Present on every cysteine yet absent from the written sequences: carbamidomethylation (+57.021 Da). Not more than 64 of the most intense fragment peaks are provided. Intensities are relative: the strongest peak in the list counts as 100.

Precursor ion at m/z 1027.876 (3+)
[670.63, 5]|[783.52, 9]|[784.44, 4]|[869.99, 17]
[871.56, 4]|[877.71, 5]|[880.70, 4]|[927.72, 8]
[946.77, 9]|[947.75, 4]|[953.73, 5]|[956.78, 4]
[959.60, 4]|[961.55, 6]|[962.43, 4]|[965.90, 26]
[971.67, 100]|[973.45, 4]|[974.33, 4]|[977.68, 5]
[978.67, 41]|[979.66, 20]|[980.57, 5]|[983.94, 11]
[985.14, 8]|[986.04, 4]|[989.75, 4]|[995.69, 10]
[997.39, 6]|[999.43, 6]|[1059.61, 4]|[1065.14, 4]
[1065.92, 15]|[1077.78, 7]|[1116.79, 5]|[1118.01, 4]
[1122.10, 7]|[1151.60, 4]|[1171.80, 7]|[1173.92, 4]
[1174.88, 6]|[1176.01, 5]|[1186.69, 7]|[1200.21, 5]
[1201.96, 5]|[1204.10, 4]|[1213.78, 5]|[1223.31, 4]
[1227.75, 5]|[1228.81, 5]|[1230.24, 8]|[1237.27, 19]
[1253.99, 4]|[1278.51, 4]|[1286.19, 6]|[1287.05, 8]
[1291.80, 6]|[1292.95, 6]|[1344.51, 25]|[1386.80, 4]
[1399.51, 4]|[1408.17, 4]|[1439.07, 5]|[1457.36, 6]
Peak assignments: y8 at 978.67 | y9 at 1077.78 | y11 at 1291.80 | y17²⁺ at 983.94 | y18²⁺ at 1065.14 | y25³⁺ at 971.67 | b9 at 953.73 | b10 at 1116.79 | b17²⁺ at 946.77 | y8 iso1 at 979.66 | y11 iso1 at 1292.95
What it could be:
1. GIPKDVTELYLDGNQFTLVPKELSNYK (90%)
Modifications: none | Monoisotopic mass: 3080.6070 Da | Intensity explained: 38% | Backbone bonds with an ion: 7 of 26 | Neutral mass: 3080.606 Da

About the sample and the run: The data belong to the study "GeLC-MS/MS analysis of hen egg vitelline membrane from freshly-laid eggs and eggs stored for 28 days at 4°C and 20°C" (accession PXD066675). The sample originates from Gallus gallus. The sample: strain: Lohmann Tradition laying hens; material: egg vitelline membrane; time: 28 days storage; treatment: storage at 20 °C. Cleaved with trypsin. Spectra from LTQ Orbitrap Velos. Fragment masses are of low resolution, good to about 0.5 m/z.